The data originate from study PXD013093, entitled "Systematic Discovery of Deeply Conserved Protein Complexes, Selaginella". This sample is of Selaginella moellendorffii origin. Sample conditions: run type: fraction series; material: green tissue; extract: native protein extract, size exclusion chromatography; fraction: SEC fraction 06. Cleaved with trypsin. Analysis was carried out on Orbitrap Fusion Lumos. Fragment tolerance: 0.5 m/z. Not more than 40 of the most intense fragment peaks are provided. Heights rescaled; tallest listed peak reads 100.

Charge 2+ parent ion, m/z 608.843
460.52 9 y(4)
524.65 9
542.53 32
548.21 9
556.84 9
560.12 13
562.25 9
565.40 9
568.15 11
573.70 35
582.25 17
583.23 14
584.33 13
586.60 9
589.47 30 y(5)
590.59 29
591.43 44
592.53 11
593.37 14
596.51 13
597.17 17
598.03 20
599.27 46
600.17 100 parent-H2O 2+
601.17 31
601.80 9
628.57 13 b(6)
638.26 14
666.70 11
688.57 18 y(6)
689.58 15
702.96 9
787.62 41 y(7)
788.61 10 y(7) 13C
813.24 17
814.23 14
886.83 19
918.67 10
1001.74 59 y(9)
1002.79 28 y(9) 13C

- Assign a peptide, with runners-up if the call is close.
  SKDVVVELAEK (prob. 99%)

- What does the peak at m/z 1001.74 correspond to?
  m/z 1001.74 is y(9): the last 9 residues (DVVVELAEK), charge 1+.

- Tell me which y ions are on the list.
  y4, y5, y6, y7 and y9.

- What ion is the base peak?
  The signal at m/z 600.17 corresponds to parent-H2O 2+, namely the whole peptide after loss of water.

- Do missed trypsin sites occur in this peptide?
  Yes, 1; the enzyme did not cut after K2.